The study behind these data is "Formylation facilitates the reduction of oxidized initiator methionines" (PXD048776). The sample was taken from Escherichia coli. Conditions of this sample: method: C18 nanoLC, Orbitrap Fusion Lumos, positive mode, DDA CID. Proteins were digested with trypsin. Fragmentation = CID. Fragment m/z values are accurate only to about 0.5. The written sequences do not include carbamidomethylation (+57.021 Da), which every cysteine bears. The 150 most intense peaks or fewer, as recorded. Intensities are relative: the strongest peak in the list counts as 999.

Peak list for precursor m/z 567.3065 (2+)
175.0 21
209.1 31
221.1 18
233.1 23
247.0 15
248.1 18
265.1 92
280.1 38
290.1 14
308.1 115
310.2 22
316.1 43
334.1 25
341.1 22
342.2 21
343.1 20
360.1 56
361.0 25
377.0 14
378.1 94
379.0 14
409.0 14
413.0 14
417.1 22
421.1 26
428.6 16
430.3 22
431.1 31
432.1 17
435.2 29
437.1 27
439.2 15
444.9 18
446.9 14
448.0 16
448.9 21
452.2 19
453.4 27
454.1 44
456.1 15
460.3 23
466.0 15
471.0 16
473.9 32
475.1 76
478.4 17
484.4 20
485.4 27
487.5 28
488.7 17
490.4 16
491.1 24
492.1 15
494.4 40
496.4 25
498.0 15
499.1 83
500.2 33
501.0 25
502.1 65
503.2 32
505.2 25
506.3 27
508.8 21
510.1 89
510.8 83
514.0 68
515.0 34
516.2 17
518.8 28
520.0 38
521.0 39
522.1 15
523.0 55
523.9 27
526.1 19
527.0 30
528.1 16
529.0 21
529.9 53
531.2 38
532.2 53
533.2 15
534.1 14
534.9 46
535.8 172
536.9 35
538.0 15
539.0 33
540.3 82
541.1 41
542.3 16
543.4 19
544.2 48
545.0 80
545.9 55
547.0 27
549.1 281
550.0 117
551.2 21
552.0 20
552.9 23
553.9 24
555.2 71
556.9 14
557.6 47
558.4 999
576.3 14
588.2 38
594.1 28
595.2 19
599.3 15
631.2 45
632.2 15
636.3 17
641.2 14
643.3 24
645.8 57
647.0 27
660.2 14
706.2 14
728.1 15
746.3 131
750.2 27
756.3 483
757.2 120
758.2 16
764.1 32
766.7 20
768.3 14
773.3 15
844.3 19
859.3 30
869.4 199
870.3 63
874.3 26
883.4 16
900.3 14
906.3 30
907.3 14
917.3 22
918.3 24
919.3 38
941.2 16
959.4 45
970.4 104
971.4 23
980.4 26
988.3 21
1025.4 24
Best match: (+26)-HTIPANIADR 0.80
Peak annotations: 175.0 y1, 265.1 b2, 360.1 b3-H2O, 378.1 b3, 379.0 b3 13C, 475.1 b4, 558.4 prec-H2O++, 588.2 y5, 643.3 b6-NH3, 756.3 y7, 757.2 y7 13C, 869.4 y8, 870.3 y8 13C, 959.4 b9, 970.4 y9, 971.4 y9 13C